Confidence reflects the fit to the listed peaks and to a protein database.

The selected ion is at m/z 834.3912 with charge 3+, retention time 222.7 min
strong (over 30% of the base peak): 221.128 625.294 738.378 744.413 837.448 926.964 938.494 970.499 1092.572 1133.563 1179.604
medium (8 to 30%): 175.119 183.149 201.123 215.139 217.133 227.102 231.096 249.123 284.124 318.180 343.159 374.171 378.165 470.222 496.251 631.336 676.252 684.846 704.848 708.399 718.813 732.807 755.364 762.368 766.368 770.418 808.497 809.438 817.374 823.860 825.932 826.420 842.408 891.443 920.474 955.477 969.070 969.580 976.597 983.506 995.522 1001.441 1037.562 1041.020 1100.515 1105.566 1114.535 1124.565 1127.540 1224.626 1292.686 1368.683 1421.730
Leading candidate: AN[Deamidated]SM[Oxidation]DIAMDRDNLVTVIESAYR
ID confidence: near certain, 98%
Modified residues: deamidation on N2 and oxidation on M4
Calculated monoisotopic mass: 2500.1574 Da
Backbone bonds with an ion: 13 of 21
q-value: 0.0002
Order not shown by the fragments: A1-S3, D9-L13, S19-Y21
Marked peaks: 175.119 [y1]; 343.159 [int. DNL]; 496.251 [y4]; 625.294 [y5]; 732.807 [b13^2]; 738.378 [y6]; 823.860 [b15-H2O^2]; 825.932 [y14^2]; 837.448 [y7]; 891.443 [y15^2]; 926.964 [y16^2]; 938.494 [y8]; 983.506 [y17^2]; 1037.562 [y9]; 1041.020 [y18^2]; 1114.535 [y19^2]

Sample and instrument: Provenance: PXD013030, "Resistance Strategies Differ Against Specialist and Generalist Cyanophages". Sample conditions: organism: Synechococcus; treatment: uninfected. Digestion: trypsin. Tandem mass spectra were obtained on Q Exactive by means of HCD fragmentation.